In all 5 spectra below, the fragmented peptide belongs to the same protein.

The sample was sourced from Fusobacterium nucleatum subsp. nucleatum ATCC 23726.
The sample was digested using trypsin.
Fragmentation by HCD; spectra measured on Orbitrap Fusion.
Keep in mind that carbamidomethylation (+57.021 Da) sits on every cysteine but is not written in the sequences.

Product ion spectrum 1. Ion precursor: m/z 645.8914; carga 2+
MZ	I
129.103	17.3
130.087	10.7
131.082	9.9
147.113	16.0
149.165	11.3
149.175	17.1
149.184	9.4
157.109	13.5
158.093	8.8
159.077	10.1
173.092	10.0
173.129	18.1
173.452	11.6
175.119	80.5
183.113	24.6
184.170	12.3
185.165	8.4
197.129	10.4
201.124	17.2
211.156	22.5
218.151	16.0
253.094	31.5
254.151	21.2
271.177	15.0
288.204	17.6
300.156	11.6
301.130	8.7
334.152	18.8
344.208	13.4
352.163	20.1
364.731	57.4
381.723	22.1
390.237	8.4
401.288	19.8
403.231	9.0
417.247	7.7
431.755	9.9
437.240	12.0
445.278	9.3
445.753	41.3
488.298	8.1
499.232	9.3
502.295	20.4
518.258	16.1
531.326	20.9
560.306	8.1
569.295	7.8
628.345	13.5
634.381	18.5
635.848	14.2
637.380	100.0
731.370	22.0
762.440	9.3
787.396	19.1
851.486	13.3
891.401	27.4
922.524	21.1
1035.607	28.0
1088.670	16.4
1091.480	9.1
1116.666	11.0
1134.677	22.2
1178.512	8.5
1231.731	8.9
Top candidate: RVIAGHQQLLR [0.99]
Fragment assignments:
175.119 → y1
288.204 → y2
401.288 → y3
851.486 → y7
922.524 → y8
1035.607 → y9
1134.677 → y10
634.381 → b6
762.440 → b7
381.723 → b7++
445.753 → b8++
502.295 → b9++
1116.666 → b10
157.109 → y1-H2O
158.093 → y1-NH3
271.177 → y2-NH3
437.240 → b8-NH3++
1088.670 → a10
637.380 → parent-NH3++
Probable co-eluting peptide: LSAECGNDNIAK, charge 2, m/z 646.30; its peaks: y1 147.113, b2 201.124, y2 218.151, y4 445.278, y5 560.306, y7 731.370, y8 891.401, y10 1091.480, y11 1178.512

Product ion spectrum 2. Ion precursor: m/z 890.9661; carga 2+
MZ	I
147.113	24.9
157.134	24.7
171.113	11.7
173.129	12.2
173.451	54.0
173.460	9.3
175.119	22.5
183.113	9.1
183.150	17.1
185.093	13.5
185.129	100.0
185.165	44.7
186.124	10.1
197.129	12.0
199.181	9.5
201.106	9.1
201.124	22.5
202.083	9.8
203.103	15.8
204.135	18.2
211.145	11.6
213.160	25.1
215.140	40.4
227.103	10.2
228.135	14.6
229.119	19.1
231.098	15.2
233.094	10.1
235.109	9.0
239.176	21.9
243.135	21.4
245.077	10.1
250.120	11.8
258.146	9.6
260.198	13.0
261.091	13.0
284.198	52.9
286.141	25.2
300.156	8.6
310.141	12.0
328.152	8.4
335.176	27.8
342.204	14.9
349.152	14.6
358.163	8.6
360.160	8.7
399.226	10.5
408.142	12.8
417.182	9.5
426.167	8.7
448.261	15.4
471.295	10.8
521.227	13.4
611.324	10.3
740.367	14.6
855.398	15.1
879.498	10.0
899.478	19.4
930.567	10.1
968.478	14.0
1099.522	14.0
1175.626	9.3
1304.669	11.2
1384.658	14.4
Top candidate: IAVIGDLMLDEYIMGK [0.99]
Fragment assignments:
147.113 → y1
204.135 → y2
335.176 → y3
448.261 → y4
611.324 → y5
740.367 → y6
855.398 → y7
968.478 → y8
1099.522 → y9
1384.658 → y12
185.129 → b2
284.198 → b3
186.124 → y2-H2O
157.134 → a2
286.141 → internal IGD
358.163 → internal LDE
360.160 → internal DLM
399.226 → internal IGDL
408.142 → internal DEY
417.182 → internal GDLM
521.227 → internal LDEY

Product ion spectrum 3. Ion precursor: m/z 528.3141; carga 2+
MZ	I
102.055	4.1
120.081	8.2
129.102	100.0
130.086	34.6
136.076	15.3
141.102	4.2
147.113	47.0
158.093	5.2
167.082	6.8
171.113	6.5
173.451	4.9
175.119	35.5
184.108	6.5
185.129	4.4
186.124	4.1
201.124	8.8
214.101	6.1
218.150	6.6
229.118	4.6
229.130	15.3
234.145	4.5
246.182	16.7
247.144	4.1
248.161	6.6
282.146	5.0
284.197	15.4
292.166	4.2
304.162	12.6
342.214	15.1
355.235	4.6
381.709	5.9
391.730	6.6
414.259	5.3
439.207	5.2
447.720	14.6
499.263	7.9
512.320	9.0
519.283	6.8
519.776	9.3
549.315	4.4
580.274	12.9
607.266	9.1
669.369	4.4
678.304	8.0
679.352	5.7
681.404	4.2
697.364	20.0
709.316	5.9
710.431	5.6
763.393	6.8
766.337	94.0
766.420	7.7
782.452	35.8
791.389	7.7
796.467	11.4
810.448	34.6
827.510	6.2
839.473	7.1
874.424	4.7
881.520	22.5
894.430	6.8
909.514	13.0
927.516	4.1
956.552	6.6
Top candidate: VENRPTIVK [0.99]
Fragment assignments:
147.113 → y1
246.182 → y2
827.510 → y7
414.259 → y7++
956.552 → y8
229.118 → b2
499.263 → b4
697.364 → b6
810.448 → b7
909.514 → b8
129.102 → y1-H2O
130.086 → y1-NH3
679.352 → b6-H2O
201.124 → a2
669.369 → a6
782.452 → a7
881.520 → a8
102.055 → Imm-E
Probable co-eluting peptide: YKGEFEER, charge 2, m/z 529.25; its peaks: y1 175.119, b2 292.166, y2 304.162, y4 580.274, y5 709.316, y6 766.337, y7 894.430

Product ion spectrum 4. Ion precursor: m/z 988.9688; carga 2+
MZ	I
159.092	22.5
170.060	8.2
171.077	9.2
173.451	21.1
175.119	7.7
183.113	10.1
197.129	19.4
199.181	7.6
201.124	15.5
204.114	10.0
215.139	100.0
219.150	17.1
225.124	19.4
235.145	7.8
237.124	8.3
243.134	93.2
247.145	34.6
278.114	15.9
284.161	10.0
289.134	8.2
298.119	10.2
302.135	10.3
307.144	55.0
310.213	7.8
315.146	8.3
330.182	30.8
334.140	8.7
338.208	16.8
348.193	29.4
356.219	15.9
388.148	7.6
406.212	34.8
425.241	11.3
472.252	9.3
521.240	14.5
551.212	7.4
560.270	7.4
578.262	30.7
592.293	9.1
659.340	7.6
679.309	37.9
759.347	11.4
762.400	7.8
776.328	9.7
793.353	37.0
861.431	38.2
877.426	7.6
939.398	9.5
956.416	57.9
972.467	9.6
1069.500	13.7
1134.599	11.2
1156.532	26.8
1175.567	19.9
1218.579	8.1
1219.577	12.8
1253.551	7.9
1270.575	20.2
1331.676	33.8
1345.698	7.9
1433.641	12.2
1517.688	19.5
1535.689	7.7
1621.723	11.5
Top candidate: ELISTYNSIYNTGDVCK [0.99]
Fragment assignments:
307.144 → y2
406.212 → y3
521.240 → y4
578.262 → y5
679.309 → y6
793.353 → y7
956.416 → y8
1069.500 → y9
1156.532 → y10
1270.575 → y11
1433.641 → y12
1621.723 → y14
243.134 → b2
356.219 → b3
289.134 → y2-H2O
776.328 → y7-NH3
939.398 → y8-NH3
1253.551 → y11-NH3
225.124 → b2-H2O
338.208 → b3-H2O
425.241 → b4-H2O
215.139 → a2
183.113 → internal IS-H2O
201.124 → internal IS
278.114 → internal YN
388.148 → internal NTGD

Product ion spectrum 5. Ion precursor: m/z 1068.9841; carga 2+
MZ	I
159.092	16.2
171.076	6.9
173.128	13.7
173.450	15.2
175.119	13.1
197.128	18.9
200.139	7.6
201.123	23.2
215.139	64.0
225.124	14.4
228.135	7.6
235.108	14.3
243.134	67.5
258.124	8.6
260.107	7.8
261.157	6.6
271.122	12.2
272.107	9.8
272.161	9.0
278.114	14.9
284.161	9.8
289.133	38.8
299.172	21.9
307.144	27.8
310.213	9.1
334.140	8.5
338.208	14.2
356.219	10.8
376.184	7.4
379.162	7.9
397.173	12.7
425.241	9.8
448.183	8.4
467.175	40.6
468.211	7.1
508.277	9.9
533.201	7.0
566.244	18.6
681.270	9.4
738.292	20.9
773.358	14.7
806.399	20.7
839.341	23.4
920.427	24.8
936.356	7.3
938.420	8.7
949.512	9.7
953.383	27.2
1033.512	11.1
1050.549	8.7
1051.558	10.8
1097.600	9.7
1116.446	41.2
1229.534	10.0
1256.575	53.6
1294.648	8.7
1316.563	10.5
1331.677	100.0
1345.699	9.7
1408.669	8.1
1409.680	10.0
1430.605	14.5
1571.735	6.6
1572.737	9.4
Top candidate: ELISTYNSIYNTGDVCKC [0.99]
Fragment assignments:
307.144 → y2
467.175 → y3
566.244 → y4
681.270 → y5
738.292 → y6
839.341 → y7
953.383 → y8
1116.446 → y9
1229.534 → y10
1316.563 → y11
1430.605 → y12
243.134 → b2
356.219 → b3
1571.735 → b14
289.133 → y2-H2O
936.356 → y8-NH3
225.124 → b2-H2O
338.208 → b3-H2O
425.241 → b4-H2O
215.139 → a2
379.162 → internal TYN
1572.737 → b14 isotope

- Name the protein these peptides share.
  Bifunctional protein RfaE, domain I (rfaE, D5RFR1).

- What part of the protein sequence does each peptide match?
  IAVIGDLMLDEYIMGK (14-29), VENRPTIVK (99-107), RVIAGHQQLLR (109-119), ELISTYNSIYNTGDVCK (309-325), ELISTYNSIYNTGDVCKC (309-326).

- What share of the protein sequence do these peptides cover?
  54 of 326 amino acid residues (17%).